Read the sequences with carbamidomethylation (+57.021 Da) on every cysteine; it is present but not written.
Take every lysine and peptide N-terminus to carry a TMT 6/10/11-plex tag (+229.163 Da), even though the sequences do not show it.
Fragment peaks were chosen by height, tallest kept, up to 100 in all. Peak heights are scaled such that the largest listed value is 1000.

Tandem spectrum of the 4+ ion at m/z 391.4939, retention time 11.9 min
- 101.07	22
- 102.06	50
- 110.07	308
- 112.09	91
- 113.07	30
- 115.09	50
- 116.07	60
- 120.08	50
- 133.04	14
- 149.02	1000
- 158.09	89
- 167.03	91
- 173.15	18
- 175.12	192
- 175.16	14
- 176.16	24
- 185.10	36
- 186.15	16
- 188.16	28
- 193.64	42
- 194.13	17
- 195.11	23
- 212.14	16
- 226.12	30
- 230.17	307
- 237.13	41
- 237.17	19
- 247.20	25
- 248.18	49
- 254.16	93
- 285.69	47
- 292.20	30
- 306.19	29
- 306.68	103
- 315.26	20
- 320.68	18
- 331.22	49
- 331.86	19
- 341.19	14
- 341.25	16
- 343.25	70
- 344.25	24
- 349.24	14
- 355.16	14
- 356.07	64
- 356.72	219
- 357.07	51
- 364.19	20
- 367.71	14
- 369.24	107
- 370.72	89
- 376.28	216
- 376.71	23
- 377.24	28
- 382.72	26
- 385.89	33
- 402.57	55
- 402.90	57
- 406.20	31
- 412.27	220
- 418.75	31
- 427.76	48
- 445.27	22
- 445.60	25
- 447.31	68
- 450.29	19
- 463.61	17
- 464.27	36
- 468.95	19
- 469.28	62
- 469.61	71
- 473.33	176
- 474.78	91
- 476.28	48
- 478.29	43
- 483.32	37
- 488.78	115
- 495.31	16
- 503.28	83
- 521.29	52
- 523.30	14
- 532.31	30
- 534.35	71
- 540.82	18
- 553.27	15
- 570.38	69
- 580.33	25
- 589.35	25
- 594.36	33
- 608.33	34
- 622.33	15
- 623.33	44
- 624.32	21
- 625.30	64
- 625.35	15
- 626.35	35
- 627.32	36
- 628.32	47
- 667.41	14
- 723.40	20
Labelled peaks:
376.28: y1
473.33: y2
237.17: y2^2
570.38: y3
285.69: y3^2
412.27: y5^2
540.82: y7^2
589.35: y8^2
193.64: b1^2
483.32: b2
306.19: b3^2
370.72: b4^2
331.86: b6^3
532.31: y7-NH3^2
723.40: b4-NH3
488.78: b6-NH3^2
101.07: Q immonium
102.06: E immonium
112.09: R-NH3 immonium
230.17: whole tag
What it could be:
#1 RPQEPRPPK (confidence 99%)
Chemical formula: C64[13C]8H121N19[15N]2O17
Theoretical neutral mass: 1561.9458 Da
Error: +0.4 ppm
Bond coverage: 7 of 8
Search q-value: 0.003
From protein: Inactive carboxypeptidase-like protein X2 (CPXM2, Q8N436)
Residues: 72-80
Precursor neutral mass: 1561.946 Da
Stretches of unproven order: P5-R6

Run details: The sample was taken from Homo sapiens. Sample conditions: run type: fraction series; material: corneal stroma tissue (surgical lenticule); clinical group: myopia; tmt channels: low myopia (3 pools) and high myopia (3 pools); fraction: fraction 11. The protease used was trypsin. Which instrument and fragmentation? Q Exactive and HCD.